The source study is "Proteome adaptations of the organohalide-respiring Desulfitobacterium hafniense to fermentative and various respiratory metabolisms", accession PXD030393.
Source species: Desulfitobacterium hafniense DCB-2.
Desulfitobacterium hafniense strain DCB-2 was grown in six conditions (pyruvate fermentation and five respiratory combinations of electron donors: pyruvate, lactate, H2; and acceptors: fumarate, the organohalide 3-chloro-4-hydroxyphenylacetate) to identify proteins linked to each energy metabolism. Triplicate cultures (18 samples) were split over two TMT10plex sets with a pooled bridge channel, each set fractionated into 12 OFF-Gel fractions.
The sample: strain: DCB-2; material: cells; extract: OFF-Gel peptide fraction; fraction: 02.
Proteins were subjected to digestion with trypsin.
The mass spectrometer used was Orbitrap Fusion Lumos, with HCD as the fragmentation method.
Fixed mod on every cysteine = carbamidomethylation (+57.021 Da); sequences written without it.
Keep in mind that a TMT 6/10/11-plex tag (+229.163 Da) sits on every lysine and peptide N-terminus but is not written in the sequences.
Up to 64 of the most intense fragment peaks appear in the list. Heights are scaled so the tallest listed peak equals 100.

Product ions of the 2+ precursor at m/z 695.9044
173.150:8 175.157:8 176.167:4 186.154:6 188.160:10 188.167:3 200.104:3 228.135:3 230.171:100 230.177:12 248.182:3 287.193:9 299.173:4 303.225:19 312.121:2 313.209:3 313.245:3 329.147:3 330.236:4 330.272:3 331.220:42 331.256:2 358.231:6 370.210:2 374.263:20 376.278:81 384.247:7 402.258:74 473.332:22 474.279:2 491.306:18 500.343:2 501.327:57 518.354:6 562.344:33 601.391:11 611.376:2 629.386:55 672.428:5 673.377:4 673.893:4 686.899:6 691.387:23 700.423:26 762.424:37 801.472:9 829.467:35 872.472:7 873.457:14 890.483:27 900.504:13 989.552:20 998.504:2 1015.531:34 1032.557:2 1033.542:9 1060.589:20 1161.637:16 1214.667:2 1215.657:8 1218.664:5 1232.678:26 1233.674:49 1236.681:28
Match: TAVQAEADK
Assignment confidence: 99%
Modifications: only the fixed ones | Chemical formula: C54[13C]8H105N13[15N]2O20 | Error: +5.3 ppm | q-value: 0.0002 | Source protein: Extracellular solute-binding protein family 3 (Dhaf_1043, B8FZM9) | Position in protein: 178-186 | Neutral mass: 1389.794 Da | Order not shown by the fragments: none
Fragment assignments:
173.150 8 ?
175.157 8 ?
176.167 4 ?
186.154 6 ?
188.160 10 ?
188.167 3 ?
200.104 3 QA internal
228.135 3 VQ internal
230.171 100 tag ion
230.177 12 ?
248.182 3 ?
287.193 9 ?
299.173 4 AVQ internal
303.225 19 a1
312.121 2 ?
313.209 3 ?
313.245 3 ?
329.147 3 QAE internal
330.236 4 ?
330.272 3 ?
331.220 42 b1
331.256 2 ?
358.231 6 ?
370.210 2 AVQA internal
374.263 20 a2
376.278 81 y1
384.247 7 b2-H2O
402.258 74 b2
473.332 22 a3
474.279 2 y2-NH3
491.306 18 y2
500.343 2 ?
501.327 57 b3
518.354 6 ?
562.344 33 y3
601.391 11 a4
611.376 2 b4-H2O
629.386 55 b4
672.428 5 a5
673.377 4 y4-H2O
673.893 4 ?
686.899 6 precursor-H2O²⁺
691.387 23 y4
700.423 26 b5
762.424 37 y5
801.472 9 a6
829.467 35 b6
872.472 7 y6-H2O
873.457 14 y6-NH3
890.483 27 y6
900.504 13 b7
989.552 20 y7
998.504 2 b8-NH3
1015.531 34 b8
1032.557 2 ?
1033.542 9 ?
1060.589 20 y8
1161.637 16 ?
1214.667 2 ?
1215.657 8 ?
1218.664 5 ?
1232.678 26 ?
1233.674 49 ?
1236.681 28 ?